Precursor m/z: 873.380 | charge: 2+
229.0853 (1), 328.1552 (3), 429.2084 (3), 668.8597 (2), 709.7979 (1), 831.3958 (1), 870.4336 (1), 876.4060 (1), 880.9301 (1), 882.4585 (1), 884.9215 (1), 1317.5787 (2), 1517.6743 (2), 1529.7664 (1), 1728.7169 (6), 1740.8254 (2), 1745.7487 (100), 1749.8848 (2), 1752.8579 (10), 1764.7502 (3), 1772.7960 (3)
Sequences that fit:
1. NNVTPDM(ox)MEEMYKK (0.20)
2. NNVTPDMMEEM(ox)YKK (0.20)
3. NNVTPDMM(ox)EEMYKK (0.20)
Same sequence; the site is what is uncertain.
Observed mass: 1744.745 Da
Fragment ions for the first candidate:
- 709.80: y11++
- 1517.67: y12+
- 328.16: b3+
- 429.21: b4+
- 1745.75: precursor+

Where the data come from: Source organism: Mus musculus. Digest: trypsin. MS used: timsTOF Pro 2. Peaks come from MaxQuant's processed lists, in which most multiply charged fragments are given as 1+.